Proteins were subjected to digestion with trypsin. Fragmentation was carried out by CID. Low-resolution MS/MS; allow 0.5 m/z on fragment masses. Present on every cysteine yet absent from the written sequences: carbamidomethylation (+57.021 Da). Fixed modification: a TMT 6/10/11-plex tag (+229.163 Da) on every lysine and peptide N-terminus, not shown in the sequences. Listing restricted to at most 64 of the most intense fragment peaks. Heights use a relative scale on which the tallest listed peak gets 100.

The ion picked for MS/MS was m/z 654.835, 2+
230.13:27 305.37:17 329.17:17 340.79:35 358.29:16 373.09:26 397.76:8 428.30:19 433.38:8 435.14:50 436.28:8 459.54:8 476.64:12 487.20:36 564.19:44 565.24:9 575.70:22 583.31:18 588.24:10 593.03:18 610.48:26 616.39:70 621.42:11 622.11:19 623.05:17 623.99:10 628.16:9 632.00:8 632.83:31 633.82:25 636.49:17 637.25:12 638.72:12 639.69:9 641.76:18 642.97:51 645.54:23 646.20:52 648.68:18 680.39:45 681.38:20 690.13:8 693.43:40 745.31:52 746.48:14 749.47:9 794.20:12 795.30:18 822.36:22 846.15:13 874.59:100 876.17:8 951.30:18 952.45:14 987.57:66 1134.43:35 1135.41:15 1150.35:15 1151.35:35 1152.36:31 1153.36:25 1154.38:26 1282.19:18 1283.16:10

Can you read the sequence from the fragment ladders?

The precursor appears at m/z 654.835 with charge 2+; its neutral mass is 1307.655 Da.

Start at 19.018 (water plus a proton) and follow the y series from the C-terminus:
y(n) 435.14: +416.12 = a gap of unknown composition
y(n) 564.19: +129.05 = E
y(n) 693.43: +129.24 = E
y(n) 822.36: +128.93 = E
y(n) 951.30: +128.94 = E
From the last y ion to the intact peptide (MH+): 357.36 = Q with the terminal +229.16

b ions read from the N-terminal end; the starting point is a proton (1.007):
b1 358.29: +357.28 = Q with the terminal +229.16
b2 487.20: +128.91 = E
b3 616.39: +129.19 = E
b4 745.31: +128.92 = E
b5 874.59: +129.28 = E
b6 987.57: +112.98 = L/I
b7 1134.43: +146.86 = F
Delta mass, final b ion to full peptide (MH+ minus water): 156.22 = R

Match = QEEEELFR, mass (calc.) = 1307.656 Da. The steps do not tell L from I, so the letters chosen there are not shown by the ladders.

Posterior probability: 99%
Explained peaks: 435.14 y3; 564.19 y4; 693.43 y5; 822.36 y6; 951.30 y7; 358.29 b1; 487.20 b2; 616.39 b3; 745.31 b4; 874.59 b5; 987.57 b6; 1134.43 b7; 588.24 a3; 646.20 p-H2O++; 436.28 y3 13C; 565.24 y4 13C; 746.48 b4 13C; 1135.41 b7 13C